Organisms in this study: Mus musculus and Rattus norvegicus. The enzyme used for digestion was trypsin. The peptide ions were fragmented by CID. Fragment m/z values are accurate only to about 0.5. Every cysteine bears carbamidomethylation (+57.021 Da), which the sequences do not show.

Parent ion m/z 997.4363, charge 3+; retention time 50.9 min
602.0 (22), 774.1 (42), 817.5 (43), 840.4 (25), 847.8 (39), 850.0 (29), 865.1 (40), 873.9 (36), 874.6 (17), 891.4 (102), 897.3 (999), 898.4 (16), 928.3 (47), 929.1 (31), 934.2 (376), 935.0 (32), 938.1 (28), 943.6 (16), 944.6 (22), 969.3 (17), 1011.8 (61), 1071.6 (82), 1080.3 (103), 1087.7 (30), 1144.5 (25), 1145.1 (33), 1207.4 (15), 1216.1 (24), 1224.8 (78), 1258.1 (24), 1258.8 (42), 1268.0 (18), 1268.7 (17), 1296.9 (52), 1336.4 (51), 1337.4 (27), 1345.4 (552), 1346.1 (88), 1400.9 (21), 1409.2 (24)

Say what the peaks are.
817.5: y(7), 602.0: y(10)++, 774.1: y(13)++, 873.9: y(15)++, 938.1: y(16)++, 1011.8: y(17)++, 1080.3: y(18)++, 1144.5: y(19)++, 1224.8: y(20)++, 1345.4: y(23)++, 897.3: y(23)+++, 969.3: b(8), 1087.7: b(18)++, 891.4: y(23)-H2O+++

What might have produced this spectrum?
[Acetyl]-MQPGSCEHFQSLSQERNDEEAVVDR
Estimated probability: 99%

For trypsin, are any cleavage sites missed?
Number missed: 1, directly after R16.

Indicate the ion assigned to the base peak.
At m/z 897.3 the ion is y(23)+++, which denotes the last 23 residues (PGSCEHFQSLSQERNDEEAVVDR), charge 3+.

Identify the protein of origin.
Isoform 5 of Sodium-driven chloride bicarbonate exchanger (Slc4a10, Q5DTL9-5, Mus musculus), residues 1 to 25 (shared; other genes: 1).